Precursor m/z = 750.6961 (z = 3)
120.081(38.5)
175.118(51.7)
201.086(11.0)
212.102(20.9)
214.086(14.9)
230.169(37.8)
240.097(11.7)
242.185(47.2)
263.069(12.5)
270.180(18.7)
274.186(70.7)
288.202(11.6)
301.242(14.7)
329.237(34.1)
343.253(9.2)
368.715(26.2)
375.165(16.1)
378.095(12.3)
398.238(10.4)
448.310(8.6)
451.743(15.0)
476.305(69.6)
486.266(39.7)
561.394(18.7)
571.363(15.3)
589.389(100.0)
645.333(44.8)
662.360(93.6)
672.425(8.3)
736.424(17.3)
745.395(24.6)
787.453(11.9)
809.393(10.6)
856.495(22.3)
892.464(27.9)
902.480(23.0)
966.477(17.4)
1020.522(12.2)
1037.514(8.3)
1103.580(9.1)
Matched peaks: imm(F) at 120.081, y1 at 175.118, internal-AE at 201.086, internal-PN at 212.102, whole tag at 230.169, internal-M(+15.99)D at 263.069, y2 at 288.202, a1 at 301.242, b1 at 329.237, internal-PNY at 375.165, internal-M(+15.99)DD at 378.095, a2 at 448.310, b2 at 476.305, a3 at 561.394, b3 at 589.389, y5-NH3 at 645.333, y5 at 662.360, b4-CH4SO at 672.425, b4 at 736.424, y6-CH4SO at 745.395, b5-CH4SO at 787.453, y6 at 809.393, y7-CH4SO at 892.464, b6-CH4SO at 902.480, b6 at 966.477, y8-CH4SO at 1020.522, b7 at 1037.514
Potential peptides:
1) (+229.16)-VFIM(+15.99)DDAEQFM(+15.99)PNYLR (confidence 99%)
Modifications: a TMT 6/10/11-plex tag on the N-terminus, oxidation on M4 and oxidation on M11; Molecular formula: C98[13C]4H153N22[15N]O30S2; Precursor mass error: -1.6 ppm; Explained intensity: 71%; Precursor neutral mass: 2249.066 Da

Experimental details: Protein cleavage by trypsin.